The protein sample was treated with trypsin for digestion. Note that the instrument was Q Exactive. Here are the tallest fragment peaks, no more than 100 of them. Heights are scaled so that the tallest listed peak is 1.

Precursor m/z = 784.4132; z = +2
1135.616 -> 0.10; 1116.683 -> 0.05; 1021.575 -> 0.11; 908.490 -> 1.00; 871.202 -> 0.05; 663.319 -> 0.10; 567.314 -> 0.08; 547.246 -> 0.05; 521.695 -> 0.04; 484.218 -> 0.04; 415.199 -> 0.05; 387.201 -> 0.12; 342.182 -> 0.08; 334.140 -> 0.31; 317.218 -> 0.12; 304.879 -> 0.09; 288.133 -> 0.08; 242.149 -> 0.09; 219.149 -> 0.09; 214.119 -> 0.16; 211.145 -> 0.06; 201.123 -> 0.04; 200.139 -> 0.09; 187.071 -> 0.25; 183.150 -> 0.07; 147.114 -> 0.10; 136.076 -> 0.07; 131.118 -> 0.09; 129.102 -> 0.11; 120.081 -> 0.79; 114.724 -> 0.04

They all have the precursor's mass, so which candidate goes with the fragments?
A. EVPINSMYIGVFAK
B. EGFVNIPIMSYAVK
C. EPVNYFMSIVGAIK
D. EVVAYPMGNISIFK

Answer: B, EGFVNIPIMSYAVK. Matched b and y ions per candidate: 1 for A, 9 for B, 1 for C and 1 for D.

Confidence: firm
Peak labels: y1 147.114, y3 317.218, y5 567.314, y8 908.490, y9 1021.575, y10 1135.616, b2 187.071, b3 334.140, b5 547.246, y1-H2O 129.102, b4-H2O 415.199, int IP-CO 183.150, int IP 211.145, int VN 214.119, int PIM 342.182, int PIMSYA 663.319, immonium F 120.081, immonium Y 136.076